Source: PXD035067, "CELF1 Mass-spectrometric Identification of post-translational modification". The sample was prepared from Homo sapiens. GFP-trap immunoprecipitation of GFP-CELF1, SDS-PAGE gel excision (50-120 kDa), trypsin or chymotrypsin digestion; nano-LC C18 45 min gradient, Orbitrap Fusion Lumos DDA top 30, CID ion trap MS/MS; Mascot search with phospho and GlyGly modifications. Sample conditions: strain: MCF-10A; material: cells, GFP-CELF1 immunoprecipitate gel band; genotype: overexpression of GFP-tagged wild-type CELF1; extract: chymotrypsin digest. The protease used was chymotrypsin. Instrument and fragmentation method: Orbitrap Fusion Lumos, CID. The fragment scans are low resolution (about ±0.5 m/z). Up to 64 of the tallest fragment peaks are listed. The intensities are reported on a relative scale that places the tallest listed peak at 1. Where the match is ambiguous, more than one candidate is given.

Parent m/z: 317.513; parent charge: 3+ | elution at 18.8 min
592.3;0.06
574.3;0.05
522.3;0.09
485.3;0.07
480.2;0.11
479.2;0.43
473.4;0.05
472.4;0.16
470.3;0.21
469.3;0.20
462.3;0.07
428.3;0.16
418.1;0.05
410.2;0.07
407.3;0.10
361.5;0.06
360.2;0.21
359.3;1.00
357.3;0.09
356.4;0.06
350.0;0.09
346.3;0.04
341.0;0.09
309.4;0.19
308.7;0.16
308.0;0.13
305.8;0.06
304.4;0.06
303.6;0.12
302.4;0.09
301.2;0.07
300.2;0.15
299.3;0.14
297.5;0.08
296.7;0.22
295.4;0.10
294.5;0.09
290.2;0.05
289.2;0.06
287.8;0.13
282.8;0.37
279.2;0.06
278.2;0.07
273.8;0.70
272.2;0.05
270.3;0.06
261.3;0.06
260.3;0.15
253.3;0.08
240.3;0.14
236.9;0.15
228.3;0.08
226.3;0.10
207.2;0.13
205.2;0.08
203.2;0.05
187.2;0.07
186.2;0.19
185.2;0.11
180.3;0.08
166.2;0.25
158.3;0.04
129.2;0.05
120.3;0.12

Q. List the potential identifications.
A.
  DHPELVKL | 99%

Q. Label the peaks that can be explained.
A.
y2+ +KL: 260.3
y3+ +V: 359.3
y4+ +L: 472.4
y4++: 236.9
b4+: 479.2
b4++: 240.3
b5+ +L: 592.3
b5++: 296.7
b6++ +V: 346.3
y6++ or b3+: 350.0
y3+ isotope: 360.2
y4+ isotope: 473.4
b4+ isotope: 480.2